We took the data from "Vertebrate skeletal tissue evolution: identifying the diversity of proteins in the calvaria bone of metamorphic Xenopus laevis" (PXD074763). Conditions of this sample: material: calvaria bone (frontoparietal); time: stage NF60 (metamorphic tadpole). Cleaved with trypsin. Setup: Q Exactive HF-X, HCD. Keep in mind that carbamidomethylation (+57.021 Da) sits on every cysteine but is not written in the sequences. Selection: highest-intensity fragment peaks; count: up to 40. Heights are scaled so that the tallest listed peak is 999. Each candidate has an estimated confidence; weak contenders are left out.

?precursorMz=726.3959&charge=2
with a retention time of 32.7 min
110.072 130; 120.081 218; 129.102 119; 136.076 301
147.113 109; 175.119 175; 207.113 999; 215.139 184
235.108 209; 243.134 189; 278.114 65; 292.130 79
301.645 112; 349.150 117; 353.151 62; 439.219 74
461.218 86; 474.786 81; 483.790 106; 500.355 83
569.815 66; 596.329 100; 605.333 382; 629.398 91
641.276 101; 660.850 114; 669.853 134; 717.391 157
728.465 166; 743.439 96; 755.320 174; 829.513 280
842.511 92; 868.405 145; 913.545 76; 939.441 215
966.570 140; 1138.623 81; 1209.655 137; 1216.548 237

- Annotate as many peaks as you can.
  175.119 is y1 +R, 500.355 is y4 +LLV, 629.398 is y5 +E, 728.465 is y6 +V, 829.513 is y7 +T, 966.570 is y8 +H, 483.790 is y8²⁺, 1138.623 is y10 +GD, 569.815 is y10²⁺, 1209.655 is y11 +A, 605.333 is y11²⁺, 669.853 is y12²⁺ +E, 243.134 is b2 +LE, 474.786 is y8-H2O²⁺, 596.329 is y11-H2O²⁺, 660.850 is y12-H2O²⁺, 215.139 is a2, 717.391 is prec-H2O²⁺, 110.072 is H immonium

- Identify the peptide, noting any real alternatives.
  LEAGDHTVELLVR [0.99]

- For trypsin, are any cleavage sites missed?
  It has none.

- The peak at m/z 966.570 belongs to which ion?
  You are looking at y8 at m/z 966.570, which corresponds to the last 8 residues (HTVELLVR), charge 1+.

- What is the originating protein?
  SPARC (sparc.L, Q7SZ40), residues 203 to 215.